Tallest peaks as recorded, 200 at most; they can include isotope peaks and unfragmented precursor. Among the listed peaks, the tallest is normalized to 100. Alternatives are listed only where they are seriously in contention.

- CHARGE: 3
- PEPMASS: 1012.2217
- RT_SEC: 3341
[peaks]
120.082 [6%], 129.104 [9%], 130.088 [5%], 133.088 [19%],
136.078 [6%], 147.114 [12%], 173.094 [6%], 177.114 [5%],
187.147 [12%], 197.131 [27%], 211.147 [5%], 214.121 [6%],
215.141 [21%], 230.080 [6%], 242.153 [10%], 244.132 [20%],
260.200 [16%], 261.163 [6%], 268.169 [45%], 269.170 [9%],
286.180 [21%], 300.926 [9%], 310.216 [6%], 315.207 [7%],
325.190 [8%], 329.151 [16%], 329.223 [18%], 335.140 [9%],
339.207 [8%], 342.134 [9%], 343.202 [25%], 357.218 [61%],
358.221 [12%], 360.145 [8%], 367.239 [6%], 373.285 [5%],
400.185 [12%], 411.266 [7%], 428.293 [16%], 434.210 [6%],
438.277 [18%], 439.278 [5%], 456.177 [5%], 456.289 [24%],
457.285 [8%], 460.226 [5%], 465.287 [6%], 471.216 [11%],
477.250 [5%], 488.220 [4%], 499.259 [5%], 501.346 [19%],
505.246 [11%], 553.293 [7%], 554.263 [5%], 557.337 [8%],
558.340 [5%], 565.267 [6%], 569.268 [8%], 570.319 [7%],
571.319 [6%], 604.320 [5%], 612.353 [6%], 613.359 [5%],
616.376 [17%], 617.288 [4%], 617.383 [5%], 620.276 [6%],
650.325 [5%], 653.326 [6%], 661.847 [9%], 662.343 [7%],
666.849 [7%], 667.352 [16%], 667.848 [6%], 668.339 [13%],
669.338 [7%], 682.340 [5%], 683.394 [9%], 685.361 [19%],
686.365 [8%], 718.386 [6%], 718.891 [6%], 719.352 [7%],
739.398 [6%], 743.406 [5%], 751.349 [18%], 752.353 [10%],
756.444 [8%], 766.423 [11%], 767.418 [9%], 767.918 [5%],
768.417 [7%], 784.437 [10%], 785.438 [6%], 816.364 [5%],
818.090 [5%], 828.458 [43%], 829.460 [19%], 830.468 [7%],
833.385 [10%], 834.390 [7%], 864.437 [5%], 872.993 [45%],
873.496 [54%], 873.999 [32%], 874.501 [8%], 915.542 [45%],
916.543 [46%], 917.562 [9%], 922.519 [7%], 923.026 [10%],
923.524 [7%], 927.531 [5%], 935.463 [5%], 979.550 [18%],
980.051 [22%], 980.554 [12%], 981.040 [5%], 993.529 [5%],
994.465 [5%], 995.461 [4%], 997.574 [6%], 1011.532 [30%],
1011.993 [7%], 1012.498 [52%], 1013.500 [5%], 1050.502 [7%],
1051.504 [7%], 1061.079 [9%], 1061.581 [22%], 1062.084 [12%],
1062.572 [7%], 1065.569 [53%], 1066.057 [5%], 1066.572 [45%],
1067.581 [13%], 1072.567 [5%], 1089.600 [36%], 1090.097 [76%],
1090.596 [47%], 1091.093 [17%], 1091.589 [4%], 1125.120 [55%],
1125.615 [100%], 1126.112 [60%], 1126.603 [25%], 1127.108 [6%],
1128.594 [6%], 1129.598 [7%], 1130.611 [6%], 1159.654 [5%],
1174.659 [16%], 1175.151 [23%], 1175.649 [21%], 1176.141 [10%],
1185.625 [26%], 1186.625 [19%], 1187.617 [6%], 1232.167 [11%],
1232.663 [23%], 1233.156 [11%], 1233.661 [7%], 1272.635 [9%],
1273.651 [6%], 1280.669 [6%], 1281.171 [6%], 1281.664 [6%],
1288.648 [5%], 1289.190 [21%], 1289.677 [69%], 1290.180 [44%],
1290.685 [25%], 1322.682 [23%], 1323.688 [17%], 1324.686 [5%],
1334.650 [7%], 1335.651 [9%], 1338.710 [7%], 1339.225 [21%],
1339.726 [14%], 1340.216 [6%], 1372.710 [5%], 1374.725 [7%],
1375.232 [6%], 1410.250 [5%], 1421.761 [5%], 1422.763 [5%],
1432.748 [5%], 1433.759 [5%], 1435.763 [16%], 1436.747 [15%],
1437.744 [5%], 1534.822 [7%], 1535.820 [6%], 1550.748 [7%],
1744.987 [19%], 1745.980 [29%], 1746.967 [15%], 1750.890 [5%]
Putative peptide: LTTAVNDAAGYNVPIVLHGGSGVPDDQILK (moderate, 75%); LTATVNDAAGYNVPIVLHGGSGVPDDQILK (very low, 10%)
The peaks leave doubt about the order of one residue pair.
Identified fragments (top candidate): 147.114 = y1, 260.200 = y2, 373.285 = y3, 187.147 = y3++, 501.346 = y4, 616.376 = y5, 828.458 = y7, 927.531 = y8, 1128.594 = y11, 1185.625 = y12, 1322.682 = y13, 661.847 = y13++, 1435.763 = y14, 718.386 = y14++, 1534.822 = y15, 1744.987 = y17, 872.993 = y17++, 922.519 = y18++, 979.550 = y19++, 1061.079 = y20++, 1089.600 = y21++, 1125.120 = y22++, 215.141 = b2, 129.104 = y1-H2O, 130.088 = y1-NH3, 653.326 = y13-NH3++, 197.131 = b2-H2O, 1272.635 = b13-H2O, 244.132 = internal SGV, 310.216 = internal VPI, 329.151 = internal VND, 335.140 = internal GYN, 400.185 = internal AVND, 434.210 = internal GYNV, 456.177 = internal PDDQ, 617.383 = internal PIVLHG, 136.078 = imm Y, 662.343 = y13++ isotope, 718.891 = y14++ isotope, 829.460 = y7 isotope, 830.468 = y7 2nd isotope, 873.496 = y17++ isotope, 873.999 = y17++ 2nd isotope, 874.501 = y17++ 3rd isotope, 923.026 = y18++ isotope, 923.524 = y18++ 2nd isotope, 980.051 = y19++ isotope, 980.554 = y19++ 2nd isotope, 1090.097 = y21++ isotope, 1090.596 = y21++ 2nd isotope, 1091.093 = y21++ 3rd isotope, 1125.615 = y22++ isotope, 1126.112 = y22++ 2nd isotope, 1129.598 = y11 isotope, 1130.611 = y11 2nd isotope, 1186.625 = y12 isotope, 1323.688 = y13 isotope, 1324.686 = y13 2nd isotope, 1535.820 = y15 isotope, 1745.980 = y17 isotope

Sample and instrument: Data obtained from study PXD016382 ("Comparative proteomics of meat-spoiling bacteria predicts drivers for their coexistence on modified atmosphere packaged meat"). Experimental condition: material: bacterial cells; medium: meat simulation medium; time: exponential growth phase. The enzyme used for digestion was trypsin. Setup: Q Exactive HF-X, HCD.